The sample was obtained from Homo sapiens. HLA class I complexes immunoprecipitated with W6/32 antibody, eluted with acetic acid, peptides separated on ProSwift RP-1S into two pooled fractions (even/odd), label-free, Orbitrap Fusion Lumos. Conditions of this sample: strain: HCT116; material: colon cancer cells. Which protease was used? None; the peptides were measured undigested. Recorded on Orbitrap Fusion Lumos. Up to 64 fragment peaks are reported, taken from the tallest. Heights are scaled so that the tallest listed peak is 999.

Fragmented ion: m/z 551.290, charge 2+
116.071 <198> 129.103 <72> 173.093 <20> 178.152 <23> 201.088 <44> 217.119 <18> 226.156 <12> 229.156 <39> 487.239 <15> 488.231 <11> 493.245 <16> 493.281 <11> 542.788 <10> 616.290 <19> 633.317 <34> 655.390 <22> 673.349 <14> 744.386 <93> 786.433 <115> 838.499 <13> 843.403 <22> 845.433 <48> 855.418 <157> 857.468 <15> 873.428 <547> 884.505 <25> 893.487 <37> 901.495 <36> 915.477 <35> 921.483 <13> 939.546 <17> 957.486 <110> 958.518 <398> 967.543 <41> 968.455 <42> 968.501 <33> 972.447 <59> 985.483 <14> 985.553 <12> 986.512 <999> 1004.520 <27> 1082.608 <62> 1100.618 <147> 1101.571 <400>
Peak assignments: y1 +P at 116.071, y2 +I at 229.156, y7 at 901.495, b2 +AE at 201.088, b4 +MR at 488.231, b5 +Q at 616.290, b6 +K at 744.386, b7 +E at 873.428, b8 +I at 986.512, b7-H2O at 855.418, b8-H2O at 968.501, a2 at 173.093, a7 at 845.433, a8 at 958.518, precursor at 1101.571
Candidate sequences: {"AEMRQKEIP": 0.99}
Modifications: none; Formula: C46H80N14O15S; Monoisotopic mass: 1100.5648 Da; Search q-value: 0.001; Species: Homo sapiens; Order not shown by the fragments: A1-E2, M3-R4